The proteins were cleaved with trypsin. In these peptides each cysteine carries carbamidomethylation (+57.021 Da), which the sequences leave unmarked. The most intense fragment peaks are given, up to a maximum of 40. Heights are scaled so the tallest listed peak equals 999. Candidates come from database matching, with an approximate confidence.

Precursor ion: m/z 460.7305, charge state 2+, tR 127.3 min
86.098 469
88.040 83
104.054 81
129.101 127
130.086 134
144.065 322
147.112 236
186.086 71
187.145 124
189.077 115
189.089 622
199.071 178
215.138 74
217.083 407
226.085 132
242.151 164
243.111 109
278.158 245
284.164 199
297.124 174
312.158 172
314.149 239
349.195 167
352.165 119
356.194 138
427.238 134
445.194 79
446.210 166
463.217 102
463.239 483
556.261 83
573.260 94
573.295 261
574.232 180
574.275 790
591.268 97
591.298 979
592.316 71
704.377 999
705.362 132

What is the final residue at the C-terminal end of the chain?
Lysine (K).

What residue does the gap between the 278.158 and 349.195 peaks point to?
The two peaks differ by 71.037; this matches alanine (A), residue mass 71.037.

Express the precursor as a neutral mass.
That works out to 919.446 Da: (m/z − 1.00728) × 2.

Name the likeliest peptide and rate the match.
1. DTIQNAMK	confident, 99%

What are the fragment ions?
86.098 (imm L/I), 88.040 (a1), 104.054 (imm M), 129.101 (y1-18), 130.086 (y1-17), 147.112 (y1), 186.086 (NA internal), 187.145 (TI-28 internal), 189.089 (a2), 199.071 (b2-18), 215.138 (TI internal), 217.083 (b2), 242.151 (IQ internal), 243.111 (QN internal), 278.158 (y2), 312.158 (b3-18), 314.149 (QNA internal), 349.195 (y3), 356.194 (IQN internal), 427.238 (IQNA internal), 445.194 (QNAM internal), 446.210 (y4-17), 463.239 (y4), 574.275 (y5-17), 591.298 (y5), 704.377 (y6)

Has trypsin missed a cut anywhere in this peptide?
None were missed.

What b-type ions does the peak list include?
b2.

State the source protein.
Vitellogenin B1 (vtg b1, Q7SZF6), residues 748 to 755 (shared; other genes: 3).

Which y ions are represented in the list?
y1, y2, y3, y4, y5 and y6.